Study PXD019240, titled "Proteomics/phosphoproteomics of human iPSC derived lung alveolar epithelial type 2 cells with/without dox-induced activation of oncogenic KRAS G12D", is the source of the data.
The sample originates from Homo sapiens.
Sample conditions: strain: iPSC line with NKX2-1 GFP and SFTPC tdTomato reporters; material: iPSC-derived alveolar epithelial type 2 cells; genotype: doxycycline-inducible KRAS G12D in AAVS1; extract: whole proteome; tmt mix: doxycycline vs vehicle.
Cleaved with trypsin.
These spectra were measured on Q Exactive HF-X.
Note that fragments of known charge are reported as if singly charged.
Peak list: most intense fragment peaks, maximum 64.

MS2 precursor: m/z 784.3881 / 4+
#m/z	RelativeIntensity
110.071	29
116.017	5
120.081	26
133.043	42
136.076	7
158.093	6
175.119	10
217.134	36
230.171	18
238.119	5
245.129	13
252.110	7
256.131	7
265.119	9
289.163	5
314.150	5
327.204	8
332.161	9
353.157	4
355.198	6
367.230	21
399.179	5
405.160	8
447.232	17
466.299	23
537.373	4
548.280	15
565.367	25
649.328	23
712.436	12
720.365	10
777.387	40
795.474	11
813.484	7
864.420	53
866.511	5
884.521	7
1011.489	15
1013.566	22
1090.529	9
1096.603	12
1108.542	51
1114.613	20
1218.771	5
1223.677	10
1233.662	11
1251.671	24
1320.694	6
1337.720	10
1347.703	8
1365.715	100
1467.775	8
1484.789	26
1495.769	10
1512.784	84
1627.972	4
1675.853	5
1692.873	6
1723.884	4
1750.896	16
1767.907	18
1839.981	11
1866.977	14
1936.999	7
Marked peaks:
m/z 175.119: y1 +R
m/z 289.163: y3 +GG
m/z 447.232: y5 +GT
m/z 548.280: y6 +T
m/z 649.328: y7 +T
m/z 720.365: y8 +A
m/z 777.387: y9 +G
m/z 864.420: y10 +S
m/z 1011.489: y11 +F
m/z 1108.542: y12 +P
m/z 367.230: b1 +(+229.16)-H
m/z 466.299: b2 +V
m/z 565.367: b3 +V
m/z 712.436: b4 +F
m/z 813.484: b5 +T
m/z 884.521: b6 +A
m/z 1013.566: b7 +E
m/z 1114.613: b8 +T
m/z 1251.671: b9 +H
m/z 1365.715: b10 +N
m/z 1512.784: b11 +F
m/z 1767.907: b14 +PTG
m/z 1866.977: b15 +V
m/z 158.093: y1-NH3
m/z 1090.529: y12-H2O
m/z 795.474: b5-H2O
m/z 866.511: b6-H2O
m/z 1096.603: b8-H2O
m/z 1233.662: b9-H2O
m/z 1347.703: b10-H2O
m/z 1495.769: b11-NH3
m/z 1692.873: b13-H2O
m/z 537.373: a3
m/z 1223.677: a9
m/z 1337.720: a10
m/z 1484.789: a11
m/z 217.134: internal-FP-CO
m/z 238.119: internal-PTG-H2O
m/z 245.129: internal-FP
m/z 252.110: internal-HN
m/z 256.131: internal-PTG
m/z 314.150: internal-PFS-H2O
m/z 332.161: internal-PFS
m/z 353.157: internal-THN
m/z 355.198: internal-PTGV
m/z 399.179: internal-HNF
m/z 405.160: internal-C(+57.02)PF
m/z 110.071: imm H
m/z 120.081: imm F
m/z 133.043: imm C(cam)
m/z 230.171: intact tag
Putative IDs:
1. (+229.16)-HVVFTAETHNFPTGVC(+57.02)PFSGATTGTGGR (99%)
Modifications: a TMT 6/10/11-plex tag on the N-terminus and carbamidomethylation on C16
Calculated monoisotopic mass: 3133.5243 Da
Share of listed intensity explained: 91%
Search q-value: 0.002
Protein: Phosphoribosylformylglycinamidine synthase (PFAS, O15067)
Species: Homo sapiens
Precursor neutral mass: 3133.523 Da